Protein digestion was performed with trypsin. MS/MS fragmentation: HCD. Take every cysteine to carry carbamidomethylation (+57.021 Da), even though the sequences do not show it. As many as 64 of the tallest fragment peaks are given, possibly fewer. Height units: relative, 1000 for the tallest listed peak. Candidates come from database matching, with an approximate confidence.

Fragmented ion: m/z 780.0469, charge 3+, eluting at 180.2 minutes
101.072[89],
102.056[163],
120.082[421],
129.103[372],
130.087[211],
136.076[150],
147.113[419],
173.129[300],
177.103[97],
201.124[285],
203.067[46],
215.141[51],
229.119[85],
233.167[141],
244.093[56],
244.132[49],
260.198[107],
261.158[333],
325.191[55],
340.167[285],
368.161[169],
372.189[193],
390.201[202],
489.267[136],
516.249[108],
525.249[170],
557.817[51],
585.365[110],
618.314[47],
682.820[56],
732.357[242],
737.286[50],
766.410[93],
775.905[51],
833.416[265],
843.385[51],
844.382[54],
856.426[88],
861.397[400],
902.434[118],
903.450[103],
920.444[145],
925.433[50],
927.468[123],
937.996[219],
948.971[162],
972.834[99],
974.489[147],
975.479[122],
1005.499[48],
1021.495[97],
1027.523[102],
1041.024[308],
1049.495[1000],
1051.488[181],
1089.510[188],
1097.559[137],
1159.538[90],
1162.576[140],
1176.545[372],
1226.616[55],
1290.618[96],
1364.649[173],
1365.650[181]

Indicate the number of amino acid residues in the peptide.
It has 20 residues.

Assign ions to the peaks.
147.113 [y1 +K] | 390.201 [y3 +EN] | 489.267 [y4 +V] | 618.314 [y5 +E] | 732.357 [y6 +N] | 861.397 [y7 +E] | 974.489 [y8 +L] | 1089.510 [y9 +D] | 1176.545 [y10 +S] | 261.158 [b2 +FL] | 833.416 [b7] | 920.444 [b8 +S] | 1049.495 [b9 +E] | 525.249 [b9^2+] | 1162.576 [b10 +I] | 1364.649 [b12 +SD] | 682.820 [b12^2+] | 925.433 [b16^2+] | 129.103 [y1-18] | 130.087 [y1-17] | 244.132 [y2-17] | 372.189 [y3-18] | 843.385 [y7-18] | 844.382 [y7-17] | 902.434 [b8-18] | 516.249 [b9-18^2+] | 233.167 [a2] | 1021.495 [a9] | 173.129 [internal LS-28] | 201.124 [internal LS] | 203.067 [internal DS] | 229.119 [internal DL] | 244.093 [internal EN] | 102.056 [imm. E] | 120.082 [imm. F] | 1365.650 [b12 M+1]

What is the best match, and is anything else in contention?
FLSRDVDSEISDLENEVENK (confidence 99%)

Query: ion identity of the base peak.
m/z 1049.495, ion b9, the first 9 residues (FLSRDVDSE), charge 1+.